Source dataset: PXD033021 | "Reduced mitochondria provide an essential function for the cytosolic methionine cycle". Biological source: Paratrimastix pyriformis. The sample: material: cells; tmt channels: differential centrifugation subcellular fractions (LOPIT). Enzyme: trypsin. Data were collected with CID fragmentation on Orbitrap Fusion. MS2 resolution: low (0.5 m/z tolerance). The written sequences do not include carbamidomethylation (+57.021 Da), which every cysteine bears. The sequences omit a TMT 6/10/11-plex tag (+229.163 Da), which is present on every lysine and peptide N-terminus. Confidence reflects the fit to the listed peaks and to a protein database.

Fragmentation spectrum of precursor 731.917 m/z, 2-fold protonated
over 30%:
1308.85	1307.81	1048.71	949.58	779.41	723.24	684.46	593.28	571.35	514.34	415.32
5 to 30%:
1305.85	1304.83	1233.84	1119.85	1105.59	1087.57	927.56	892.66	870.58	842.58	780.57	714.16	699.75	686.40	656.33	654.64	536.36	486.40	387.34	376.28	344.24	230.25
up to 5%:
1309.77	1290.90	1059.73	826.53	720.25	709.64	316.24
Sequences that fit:
- NAVGIWGCK (confidence 99%)
Modified residues: only the fixed ones; Chemical formula: C60[13C]8H109N15[15N]2O16S; Monoisotopic mass: 1461.8168 Da; From protein: Large subunit ribosomal protein L37A (PAPYR_6528, A0ABQ9YMS9); Residues: 55-63; Order taken from the database: none
Ion assignments:
m/z 949.58: y6
m/z 779.41: y4
m/z 723.24: p-H2O^2
m/z 684.46: b5
m/z 593.28: y3
m/z 514.34: b3
m/z 415.32: b2
m/z 1048.71: y7
m/z 571.35: b4
m/z 344.24: b1
m/z 870.58: b6
m/z 1119.85: y8
m/z 892.66: y5
m/z 387.34: a2
m/z 376.28: y1
m/z 486.40: a3
m/z 536.36: y2
m/z 927.56: b7
m/z 1087.57: b8
m/z 780.57: y4 13C
m/z 842.58: a6
m/z 316.24: a1
m/z 1059.73: a8